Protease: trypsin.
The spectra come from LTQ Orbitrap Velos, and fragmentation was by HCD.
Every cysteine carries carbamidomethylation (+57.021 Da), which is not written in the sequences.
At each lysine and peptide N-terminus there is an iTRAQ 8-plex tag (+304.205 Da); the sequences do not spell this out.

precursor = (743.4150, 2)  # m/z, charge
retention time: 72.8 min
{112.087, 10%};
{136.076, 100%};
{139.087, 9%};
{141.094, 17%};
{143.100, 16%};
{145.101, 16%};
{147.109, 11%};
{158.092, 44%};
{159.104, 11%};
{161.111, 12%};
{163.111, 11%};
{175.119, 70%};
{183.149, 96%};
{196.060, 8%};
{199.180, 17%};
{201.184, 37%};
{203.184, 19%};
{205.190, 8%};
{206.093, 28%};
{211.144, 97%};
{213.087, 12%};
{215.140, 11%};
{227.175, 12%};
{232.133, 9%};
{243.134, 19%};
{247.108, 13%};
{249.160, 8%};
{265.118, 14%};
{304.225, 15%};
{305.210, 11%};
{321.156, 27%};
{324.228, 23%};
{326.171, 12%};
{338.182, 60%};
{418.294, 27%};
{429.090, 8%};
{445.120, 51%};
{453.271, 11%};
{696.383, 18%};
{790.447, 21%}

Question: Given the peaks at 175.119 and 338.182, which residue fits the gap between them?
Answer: The residue mass of tyrosine (Y) is 163.063, which matches the gap of 163.063.

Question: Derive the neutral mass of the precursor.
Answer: A neutral mass of 1484.815 Da follows from (m/z − 1.00728) × 2.

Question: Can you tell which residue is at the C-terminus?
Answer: It is arginine (R).

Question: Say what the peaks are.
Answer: 175.119 y1; 338.182 y2; 790.447 y6; 418.294 b1; 696.383 b3; 158.092 y1-17; 321.156 y2-17; 324.228 internal PLL; 326.171 internal DPL; 453.271 internal PLLE; 112.087 imm R-17; 136.076 imm Y; 305.210 whole tag

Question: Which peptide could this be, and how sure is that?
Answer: {"LYDPLLEYR": "confident, 99%"}

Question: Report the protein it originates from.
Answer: Phosphatidylinositol-3,5-bisphosphate 3-phosphatase MTMR2 (Mtmr2, A6JN73, Rattus norvegicus), residues 208 to 216.

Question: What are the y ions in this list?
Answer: y1, y2 and y6.

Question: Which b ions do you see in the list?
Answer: b1 and b3.